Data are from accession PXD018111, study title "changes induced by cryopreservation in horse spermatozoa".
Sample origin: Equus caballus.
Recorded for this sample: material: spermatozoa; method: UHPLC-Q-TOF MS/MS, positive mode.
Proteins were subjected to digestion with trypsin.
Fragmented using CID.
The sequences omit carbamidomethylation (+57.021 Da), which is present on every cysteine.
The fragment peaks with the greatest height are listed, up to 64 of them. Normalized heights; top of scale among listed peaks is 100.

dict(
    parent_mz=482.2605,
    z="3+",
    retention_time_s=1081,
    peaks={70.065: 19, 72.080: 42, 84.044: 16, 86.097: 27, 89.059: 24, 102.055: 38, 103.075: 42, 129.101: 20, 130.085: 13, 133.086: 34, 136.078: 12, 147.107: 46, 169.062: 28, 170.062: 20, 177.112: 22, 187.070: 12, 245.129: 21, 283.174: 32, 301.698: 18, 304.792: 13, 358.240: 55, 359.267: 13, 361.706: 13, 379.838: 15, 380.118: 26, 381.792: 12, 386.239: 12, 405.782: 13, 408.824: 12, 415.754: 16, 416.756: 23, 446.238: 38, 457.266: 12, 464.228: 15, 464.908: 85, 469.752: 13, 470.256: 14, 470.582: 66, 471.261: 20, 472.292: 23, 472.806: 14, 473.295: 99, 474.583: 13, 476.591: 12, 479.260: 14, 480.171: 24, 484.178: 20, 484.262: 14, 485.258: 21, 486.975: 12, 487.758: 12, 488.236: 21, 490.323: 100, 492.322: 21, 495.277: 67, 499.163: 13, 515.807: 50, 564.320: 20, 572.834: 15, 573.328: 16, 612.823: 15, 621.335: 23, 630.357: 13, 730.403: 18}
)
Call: EGNNSLDIKDLVK
Probability: 99%
PTMs: none; Explained intensity: 29%; Bonds covered: 8 of 12; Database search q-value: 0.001; Source protein: Calcium-binding tyrosine phosphorylation-regulated protein (CABYR, A0A3Q2H8I8); Observed mass: 1443.760 Da
Ions assigned: y3 (359.267); y5^2+ (301.698); y6^2+ (358.240); y7^2+ (415.754); y8^2+ (472.292); y9^2+ (515.807); y10^2+ (572.834); b2 (187.070); y1-H2O (129.101); y1-NH3 (130.085); y4-NH3 (457.266); y10-NH3^2+ (564.320); y11-NH3^2+ (621.335); b2-H2O (169.062); b5-H2O (484.178); a1 (102.055); precursor-NH3^3+ (476.591); imm(V) (72.080); imm(E-H2O) (84.044); imm(L/I) (86.097)